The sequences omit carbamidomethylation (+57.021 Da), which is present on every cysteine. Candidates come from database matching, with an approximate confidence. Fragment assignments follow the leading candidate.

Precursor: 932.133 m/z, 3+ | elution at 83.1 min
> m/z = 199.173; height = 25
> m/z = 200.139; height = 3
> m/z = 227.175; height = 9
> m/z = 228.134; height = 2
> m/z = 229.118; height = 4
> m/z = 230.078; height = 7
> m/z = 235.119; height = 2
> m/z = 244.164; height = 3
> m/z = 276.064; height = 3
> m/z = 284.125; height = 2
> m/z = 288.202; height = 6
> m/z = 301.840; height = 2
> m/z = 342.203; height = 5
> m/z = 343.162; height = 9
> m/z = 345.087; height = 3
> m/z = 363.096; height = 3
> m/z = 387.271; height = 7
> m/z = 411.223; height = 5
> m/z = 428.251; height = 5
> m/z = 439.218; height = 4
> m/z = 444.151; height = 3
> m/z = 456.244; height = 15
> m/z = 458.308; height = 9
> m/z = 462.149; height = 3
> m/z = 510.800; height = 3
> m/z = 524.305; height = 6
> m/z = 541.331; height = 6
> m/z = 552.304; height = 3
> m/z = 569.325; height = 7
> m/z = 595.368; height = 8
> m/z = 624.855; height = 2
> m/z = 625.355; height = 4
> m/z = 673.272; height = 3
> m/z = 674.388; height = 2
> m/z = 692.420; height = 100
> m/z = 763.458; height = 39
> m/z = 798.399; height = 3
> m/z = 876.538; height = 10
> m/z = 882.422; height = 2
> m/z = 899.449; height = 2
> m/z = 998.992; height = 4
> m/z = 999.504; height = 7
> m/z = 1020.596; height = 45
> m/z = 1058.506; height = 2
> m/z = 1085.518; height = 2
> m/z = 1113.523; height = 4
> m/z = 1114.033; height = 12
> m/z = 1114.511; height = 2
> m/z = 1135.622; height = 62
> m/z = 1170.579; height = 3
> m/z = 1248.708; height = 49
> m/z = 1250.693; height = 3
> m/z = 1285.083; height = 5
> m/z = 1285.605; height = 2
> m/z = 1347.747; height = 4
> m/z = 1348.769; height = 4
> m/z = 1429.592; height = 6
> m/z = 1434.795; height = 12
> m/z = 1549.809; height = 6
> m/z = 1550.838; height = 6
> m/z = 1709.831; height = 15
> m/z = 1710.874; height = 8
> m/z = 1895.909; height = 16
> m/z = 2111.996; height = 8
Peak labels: 200.139 int(NL-CO), 227.175 b2, 228.134 int(NL), 229.118 int(LD), 230.078 int(DN), 235.119 int(PH), 276.064 int(CD), 288.202 y2, 342.203 b3, 343.162 int(LDN), 345.087 int(CDS-H2O), 363.096 int(CDS), 387.271 y3, 428.251 a4, 439.218 b4-NH3, 456.244 b4, 458.308 y4, 510.800 y10²⁺, 541.331 a5, 552.304 b5-NH3, 569.325 b5, 595.368 y5, 624.855 y12²⁺, 674.388 y13²⁺, 692.420 y6, 763.458 y7, 798.399 b7, 876.538 y8, 882.422 b8-NH3, 899.449 b8, 998.992 y18²⁺, 1020.596 y10, 1085.518 b9, 1113.523 y20²⁺, 1135.622 y11, 1248.708 y12, 1429.592 b12-H2O, 1434.795 y14, 1549.809 y15, 1709.831 y16, 1895.909 y17, 2111.996 y19
Rank 1: ILDNLNDTWCDSVLDSGLAPHAVLR (prob. 0.99)
PTMs: only the fixed ones
Elemental formula: C121H192N34O40S
Monoisotopic mass: 2793.3756 Da
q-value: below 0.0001
Observed mass: 2793.377 Da

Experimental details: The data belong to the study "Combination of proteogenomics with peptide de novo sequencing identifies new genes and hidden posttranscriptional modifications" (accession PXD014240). Species of origin: Sordaria macrospora. Sample conditions: strain: R19027 (wild type); genotype: wild type; genome: PRJNA391581; material: mycelium; time: 7 days; medium: BMM liquid medium; method: trypsin digestion, pH 8. Digestion enzyme: trypsin.